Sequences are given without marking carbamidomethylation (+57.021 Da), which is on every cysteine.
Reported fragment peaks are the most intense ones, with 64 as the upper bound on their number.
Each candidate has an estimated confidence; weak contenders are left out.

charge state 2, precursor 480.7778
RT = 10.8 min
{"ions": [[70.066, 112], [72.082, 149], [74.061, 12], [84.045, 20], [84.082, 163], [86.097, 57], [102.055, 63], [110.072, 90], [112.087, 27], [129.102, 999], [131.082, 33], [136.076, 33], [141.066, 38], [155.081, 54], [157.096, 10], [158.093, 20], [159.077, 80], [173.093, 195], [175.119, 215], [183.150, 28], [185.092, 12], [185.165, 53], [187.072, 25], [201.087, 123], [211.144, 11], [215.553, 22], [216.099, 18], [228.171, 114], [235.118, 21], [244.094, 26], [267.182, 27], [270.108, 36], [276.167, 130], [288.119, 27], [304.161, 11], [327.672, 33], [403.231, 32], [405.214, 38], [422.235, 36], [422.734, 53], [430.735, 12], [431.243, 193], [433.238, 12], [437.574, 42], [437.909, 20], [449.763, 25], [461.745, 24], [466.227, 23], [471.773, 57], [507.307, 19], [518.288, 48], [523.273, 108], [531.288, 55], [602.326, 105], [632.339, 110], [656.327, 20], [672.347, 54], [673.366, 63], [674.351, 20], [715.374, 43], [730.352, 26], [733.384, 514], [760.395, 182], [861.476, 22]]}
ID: VKTNLETR
ID confidence: very high, 99%
Modified residues: none; Precursor error: +1.1 ppm; Intensity explained: 42%; Bond coverage: 7 of 7; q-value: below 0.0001; Protein match: Transcription termination/antitermination protein NusG (nusG, Q0RRT7); Taxon: Frankia alni; Order not shown by the fragments: none
Annotation: 175.119 -> y1, 276.167 -> y2, 405.214 -> y3, 518.288 -> y4, 632.339 -> y5, 733.384 -> y6, 861.476 -> y7, 431.243 -> y7²⁺, 228.171 -> b2, 158.093 -> y1-NH3, 715.374 -> y6-H2O, 422.235 -> y7-H2O²⁺, 422.734 -> y7-NH3²⁺, 211.144 -> b2-NH3, 471.773 -> precursor-H2O²⁺, 72.082 -> immonium V, 74.061 -> immonium T, 84.045 -> immonium E-H2O, 84.082 -> immonium K-NH3, 86.097 -> immonium L/I, 102.055 -> immonium E, 112.087 -> immonium R-NH3

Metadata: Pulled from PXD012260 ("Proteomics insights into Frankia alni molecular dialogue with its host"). The sample material stems from Frankia alni ACN14a. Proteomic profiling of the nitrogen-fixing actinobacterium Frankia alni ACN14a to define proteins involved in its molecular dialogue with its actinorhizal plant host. Sample details: strain: ACN14a. Enzyme used for proteolysis: trypsin. Instrument of acquisition: Q Exactive.